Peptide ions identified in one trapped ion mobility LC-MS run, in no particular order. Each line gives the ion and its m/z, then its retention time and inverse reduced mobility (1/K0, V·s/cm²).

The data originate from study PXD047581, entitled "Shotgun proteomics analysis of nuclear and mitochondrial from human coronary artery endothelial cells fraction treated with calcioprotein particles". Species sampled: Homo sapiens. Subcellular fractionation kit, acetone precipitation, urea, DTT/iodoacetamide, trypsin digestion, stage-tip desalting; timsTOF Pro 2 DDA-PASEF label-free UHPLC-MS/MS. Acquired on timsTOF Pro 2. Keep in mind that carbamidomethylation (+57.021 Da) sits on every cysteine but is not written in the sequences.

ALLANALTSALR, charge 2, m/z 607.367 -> 1/K0 0.928, RT 39.0 min
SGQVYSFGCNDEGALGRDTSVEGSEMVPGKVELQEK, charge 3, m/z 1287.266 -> 1/K0 1.209, RT 32.9 min
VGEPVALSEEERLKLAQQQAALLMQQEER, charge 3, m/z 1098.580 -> 1/K0 1.175, RT 40.5 min
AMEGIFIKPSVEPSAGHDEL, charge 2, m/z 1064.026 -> 1/K0 1.235, RT 34.9 min
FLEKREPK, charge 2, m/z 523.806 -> 1/K0 0.891, RT 7.2 min
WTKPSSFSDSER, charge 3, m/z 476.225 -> 1/K0 0.820, RT 11.9 min
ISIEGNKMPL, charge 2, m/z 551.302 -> 1/K0 0.854, RT 28.8 min
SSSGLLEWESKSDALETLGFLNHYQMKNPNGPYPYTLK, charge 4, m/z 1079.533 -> 1/K0 1.165, RT 46.4 min
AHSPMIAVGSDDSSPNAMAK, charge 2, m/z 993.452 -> 1/K0 1.146, RT 18.6 min
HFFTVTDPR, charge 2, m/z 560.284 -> 1/K0 0.907, RT 18.1 min
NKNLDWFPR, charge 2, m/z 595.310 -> 1/K0 0.904, RT 22.1 min
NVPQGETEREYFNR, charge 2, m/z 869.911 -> 1/K0 1.077, RT 13.5 min
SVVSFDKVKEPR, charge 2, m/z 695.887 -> 1/K0 1.012, RT 14.1 min
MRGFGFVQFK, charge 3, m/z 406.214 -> 1/K0 0.699, RT 29.5 min
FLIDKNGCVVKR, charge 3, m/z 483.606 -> 1/K0 0.786, RT 14.8 min
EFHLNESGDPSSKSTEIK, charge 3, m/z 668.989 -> 1/K0 0.892, RT 14.3 min
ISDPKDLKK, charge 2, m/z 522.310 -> 1/K0 0.855, RT 7.3 min
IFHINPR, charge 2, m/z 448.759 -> 1/K0 0.835, RT 12.8 min
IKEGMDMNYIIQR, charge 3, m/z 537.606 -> 1/K0 0.803, RT 25.5 min
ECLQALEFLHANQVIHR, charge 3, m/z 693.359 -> 1/K0 0.918, RT 34.9 min
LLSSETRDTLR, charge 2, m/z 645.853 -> 1/K0 0.982, RT 12.0 min
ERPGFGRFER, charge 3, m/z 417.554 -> 1/K0 0.769, RT 10.2 min
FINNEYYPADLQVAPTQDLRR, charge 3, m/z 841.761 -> 1/K0 1.055, RT 35.0 min
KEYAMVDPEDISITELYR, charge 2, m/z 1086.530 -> 1/K0 1.220, RT 41.6 min
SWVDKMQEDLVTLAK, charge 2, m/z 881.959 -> 1/K0 1.126, RT 43.3 min
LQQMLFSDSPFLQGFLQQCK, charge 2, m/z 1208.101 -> 1/K0 1.302, RT 51.4 min
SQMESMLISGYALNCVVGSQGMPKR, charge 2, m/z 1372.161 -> 1/K0 1.485, RT 42.2 min
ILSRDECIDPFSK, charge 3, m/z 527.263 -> 1/K0 0.788, RT 24.5 min
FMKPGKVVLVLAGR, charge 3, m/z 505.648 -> 1/K0 0.836, RT 26.6 min
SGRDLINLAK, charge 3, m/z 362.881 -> 1/K0 0.699, RT 16.0 min
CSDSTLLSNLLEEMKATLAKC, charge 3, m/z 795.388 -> 1/K0 0.991, RT 52.5 min
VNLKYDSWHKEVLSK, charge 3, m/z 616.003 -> 1/K0 0.894, RT 17.8 min
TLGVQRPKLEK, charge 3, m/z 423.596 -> 1/K0 0.753, RT 10.3 min
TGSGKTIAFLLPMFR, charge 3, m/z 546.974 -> 1/K0 0.762, RT 45.3 min
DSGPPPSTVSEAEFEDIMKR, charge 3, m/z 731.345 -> 1/K0 0.943, RT 35.2 min
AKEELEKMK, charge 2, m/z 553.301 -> 1/K0 0.875, RT 7.1 min
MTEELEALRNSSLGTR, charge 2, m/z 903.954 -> 1/K0 1.154, RT 25.4 min
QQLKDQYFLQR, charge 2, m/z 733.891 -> 1/K0 1.010, RT 17.6 min
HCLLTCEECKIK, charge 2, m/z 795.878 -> 1/K0 1.078, RT 11.8 min
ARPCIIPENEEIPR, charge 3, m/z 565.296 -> 1/K0 0.841, RT 22.4 min
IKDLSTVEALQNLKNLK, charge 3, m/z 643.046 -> 1/K0 0.947, RT 31.7 min
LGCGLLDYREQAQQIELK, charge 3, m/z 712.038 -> 1/K0 0.947, RT 33.5 min
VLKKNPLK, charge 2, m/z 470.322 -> 1/K0 0.854, RT 7.1 min
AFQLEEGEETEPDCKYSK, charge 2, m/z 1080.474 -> 1/K0 1.212, RT 18.6 min
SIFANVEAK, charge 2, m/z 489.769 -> 1/K0 0.861, RT 19.7 min
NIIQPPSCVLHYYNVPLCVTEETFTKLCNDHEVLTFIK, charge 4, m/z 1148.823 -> 1/K0 1.263, RT 51.1 min
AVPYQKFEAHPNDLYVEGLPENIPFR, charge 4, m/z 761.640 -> 1/K0 1.018, RT 41.4 min
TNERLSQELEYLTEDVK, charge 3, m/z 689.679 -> 1/K0 0.908, RT 37.3 min